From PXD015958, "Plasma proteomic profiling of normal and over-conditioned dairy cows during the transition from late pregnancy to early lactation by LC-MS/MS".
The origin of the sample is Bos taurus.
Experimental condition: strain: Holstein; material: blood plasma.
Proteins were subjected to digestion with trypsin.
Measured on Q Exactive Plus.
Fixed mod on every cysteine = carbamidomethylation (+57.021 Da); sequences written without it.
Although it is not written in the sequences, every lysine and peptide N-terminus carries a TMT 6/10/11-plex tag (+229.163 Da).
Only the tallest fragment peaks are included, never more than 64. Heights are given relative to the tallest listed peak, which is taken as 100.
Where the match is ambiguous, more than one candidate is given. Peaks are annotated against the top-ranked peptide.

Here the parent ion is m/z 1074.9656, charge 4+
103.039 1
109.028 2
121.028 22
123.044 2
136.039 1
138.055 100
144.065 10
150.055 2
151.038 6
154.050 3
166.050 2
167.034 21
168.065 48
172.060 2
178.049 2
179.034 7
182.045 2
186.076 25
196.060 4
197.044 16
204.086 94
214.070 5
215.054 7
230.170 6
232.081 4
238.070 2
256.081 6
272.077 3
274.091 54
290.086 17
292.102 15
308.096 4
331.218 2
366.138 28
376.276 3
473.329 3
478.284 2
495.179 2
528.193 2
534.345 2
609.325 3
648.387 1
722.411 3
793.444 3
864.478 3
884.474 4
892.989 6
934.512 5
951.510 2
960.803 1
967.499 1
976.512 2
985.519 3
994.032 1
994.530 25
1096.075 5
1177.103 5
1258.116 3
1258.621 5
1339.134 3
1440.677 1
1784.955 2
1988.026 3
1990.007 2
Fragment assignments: 376.276: y1 +K, 534.345: y3 +GT, 648.387: y4 +N, 331.218: b1 +T, 478.284: b2 +F, 609.325: b3 +M, 722.411: b4 +L, 793.444: b5 +A, 864.478: b6 +A, 951.510: b7 +S, 138.055: ox HexNAc fragment, 144.065: ox HexNAc fragment, 168.065: ox HexNAc-2H2O, 186.076: ox HexNAc-H2O, 204.086: ox HexNAc, 274.091: ox NeuAc-H2O, 290.086: ox NeuGc-H2O, 292.102: ox NeuAc, 308.096: ox NeuGc, 366.138: ox HexHexNAc, 528.193: ox Hex2HexNAc, 892.989: Y0++, 994.530: Y1++, 1096.075: Y2++, 1177.103: Y3++, 1258.116: Y4++, 1339.134: Y5++, 1784.955: Y0, 1988.026: Y1, 230.170: tag ion, 1258.621: Y4++ 13C
Possible sequences: {"TFMLAASWN(HexNAc4Hex5NeuAc2NeuGc1)GTK": "high"}
Molecular formula: C171[13C]8H284N24[15N]2O91S | Backbone bonds with an ion: 10 of 11 | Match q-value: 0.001 | Measured neutral mass: 4295.833 Da | Order not shown by the fragments: G10-T11